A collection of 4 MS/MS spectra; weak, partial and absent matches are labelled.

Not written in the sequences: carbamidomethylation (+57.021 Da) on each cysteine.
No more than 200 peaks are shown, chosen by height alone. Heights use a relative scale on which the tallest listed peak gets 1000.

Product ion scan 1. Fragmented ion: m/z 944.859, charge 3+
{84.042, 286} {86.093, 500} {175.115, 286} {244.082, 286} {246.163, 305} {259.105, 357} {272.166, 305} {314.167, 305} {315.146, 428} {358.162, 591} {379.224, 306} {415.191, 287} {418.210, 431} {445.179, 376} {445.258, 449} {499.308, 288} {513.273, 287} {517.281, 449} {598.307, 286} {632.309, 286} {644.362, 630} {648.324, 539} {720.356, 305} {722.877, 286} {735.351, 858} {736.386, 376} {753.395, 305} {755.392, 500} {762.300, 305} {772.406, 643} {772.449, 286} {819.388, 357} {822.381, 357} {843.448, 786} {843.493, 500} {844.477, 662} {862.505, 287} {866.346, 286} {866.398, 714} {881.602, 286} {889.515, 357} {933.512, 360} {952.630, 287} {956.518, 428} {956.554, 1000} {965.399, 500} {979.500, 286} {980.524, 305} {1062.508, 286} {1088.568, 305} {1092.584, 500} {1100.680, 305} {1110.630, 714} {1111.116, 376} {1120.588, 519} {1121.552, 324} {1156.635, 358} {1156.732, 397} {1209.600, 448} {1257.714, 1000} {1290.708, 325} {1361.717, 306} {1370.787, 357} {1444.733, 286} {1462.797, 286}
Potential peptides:
1) YRAGTLTVEELGATLTSLLAQAQAQAR: fairly high
Annotated peaks: [(86.093, "Imm-L/I"), (246.163, "y2"), (314.167, "y6-NH3(2+)"), (358.162, "int(VEE)"), (445.258, "y4"), (644.362, "b6-H2O"), (722.877, "b14-H2O(2+)"), (755.392, "y7-NH3"), (772.406, "y7"), (843.448, "y8"), (844.477, "b8-H2O"), (956.518, "y9"), (1120.588, "b10"), (1156.635, "y11"), (1257.714, "y12"), (1361.717, "b13"), (1370.787, "y13"), (1444.733, "b14-H2O")]

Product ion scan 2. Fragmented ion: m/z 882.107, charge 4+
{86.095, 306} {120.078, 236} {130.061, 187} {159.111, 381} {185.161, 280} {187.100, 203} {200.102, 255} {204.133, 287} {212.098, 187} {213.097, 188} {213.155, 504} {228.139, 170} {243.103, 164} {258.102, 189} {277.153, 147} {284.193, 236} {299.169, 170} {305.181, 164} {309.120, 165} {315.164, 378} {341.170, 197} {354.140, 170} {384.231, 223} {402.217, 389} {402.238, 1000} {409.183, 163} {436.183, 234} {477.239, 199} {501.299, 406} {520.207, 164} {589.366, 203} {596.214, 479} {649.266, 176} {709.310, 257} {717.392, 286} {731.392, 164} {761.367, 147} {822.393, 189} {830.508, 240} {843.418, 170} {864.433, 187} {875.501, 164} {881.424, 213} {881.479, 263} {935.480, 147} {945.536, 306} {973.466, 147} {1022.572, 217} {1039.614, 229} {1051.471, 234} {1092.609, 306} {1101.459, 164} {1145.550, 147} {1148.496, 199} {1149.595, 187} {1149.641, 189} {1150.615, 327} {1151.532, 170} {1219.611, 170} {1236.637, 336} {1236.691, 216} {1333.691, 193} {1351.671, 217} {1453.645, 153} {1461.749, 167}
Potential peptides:
1) IGGDGNNKDDDPNEDWCAVCQNGGDLLCCEK: low
Annotated peaks: [(86.095, "Imm-L/I"), (228.139, "b3"), (436.183, "y3"), (596.214, "y4"), (709.310, "y5"), (822.393, "y6"), (1051.471, "y9"), (1101.459, "b11"), (1148.496, "y10-NH3")]

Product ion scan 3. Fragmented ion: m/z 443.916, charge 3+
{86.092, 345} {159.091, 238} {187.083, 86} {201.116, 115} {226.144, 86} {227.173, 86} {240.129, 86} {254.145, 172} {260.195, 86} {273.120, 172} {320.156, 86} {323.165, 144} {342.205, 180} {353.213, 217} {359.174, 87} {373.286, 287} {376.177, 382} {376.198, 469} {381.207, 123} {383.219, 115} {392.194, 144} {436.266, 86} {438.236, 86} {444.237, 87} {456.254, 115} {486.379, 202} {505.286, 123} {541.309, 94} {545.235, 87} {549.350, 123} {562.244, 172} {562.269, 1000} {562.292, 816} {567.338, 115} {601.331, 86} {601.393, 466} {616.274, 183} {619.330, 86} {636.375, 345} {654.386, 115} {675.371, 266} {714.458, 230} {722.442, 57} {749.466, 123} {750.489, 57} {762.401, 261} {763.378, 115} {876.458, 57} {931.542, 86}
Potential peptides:
1) GPVSLLSLWSNR selected as M+1: medium
2) EGVIGCLDLILK: very low
The evidence is split between these peptides.
Annotated peaks (first sequence): [(159.091, "Imm-W"), (254.145, "b3"), (323.165, "b4-H2O"), (359.174, "y3-NH3"), (376.198, "y3"), (438.236, "y7(2+)"), (549.350, "b6-H2O"), (562.269, "y4"), (636.375, "b7-H2O"), (654.386, "b7"), (749.466, "b8-H2O"), (762.401, "y6")]

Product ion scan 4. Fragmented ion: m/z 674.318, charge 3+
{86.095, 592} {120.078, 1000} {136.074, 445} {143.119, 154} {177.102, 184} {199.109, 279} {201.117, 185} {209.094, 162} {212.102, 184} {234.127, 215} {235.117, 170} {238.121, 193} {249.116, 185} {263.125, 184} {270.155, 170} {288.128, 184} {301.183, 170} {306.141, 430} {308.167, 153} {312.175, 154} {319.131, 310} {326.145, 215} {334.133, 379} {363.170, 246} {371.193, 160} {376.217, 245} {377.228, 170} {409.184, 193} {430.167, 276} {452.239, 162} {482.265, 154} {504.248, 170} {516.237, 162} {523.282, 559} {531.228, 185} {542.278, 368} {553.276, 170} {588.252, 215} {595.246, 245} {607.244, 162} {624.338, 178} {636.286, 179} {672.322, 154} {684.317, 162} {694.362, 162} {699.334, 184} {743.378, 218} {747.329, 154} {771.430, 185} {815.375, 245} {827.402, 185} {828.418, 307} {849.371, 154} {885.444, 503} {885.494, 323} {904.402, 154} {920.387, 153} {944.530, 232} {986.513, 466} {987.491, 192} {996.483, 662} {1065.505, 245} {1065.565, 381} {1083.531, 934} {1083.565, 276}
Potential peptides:
1) (+42.01)-SGFNFGGTGAPTGGFTFGTAK: fairly high
Annotated peaks: [(120.078, "Imm-F"), (301.183, "y3-H2O"), (306.141, "a3"), (334.133, "b3"), (376.217, "y4"), (409.184, "int(FNF)"), (430.167, "b4-H2O"), (523.282, "y5"), (542.278, "y11(2+)"), (595.246, "b5"), (624.338, "y6"), (828.418, "y8"), (885.444, "y9"), (920.387, "b10-H2O"), (986.513, "y10"), (1083.531, "y11")]

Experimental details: The sample was sourced from Homo sapiens. Deep proteome profiling of a human induced pluripotent stem cell line by single-shot LC-MS/MS on a two-meter monolithic silica C18 capillary column without prefractionation. there are no experimental groups. Proteolysis was carried out with trypsin. The instrument was TripleTOF 5600.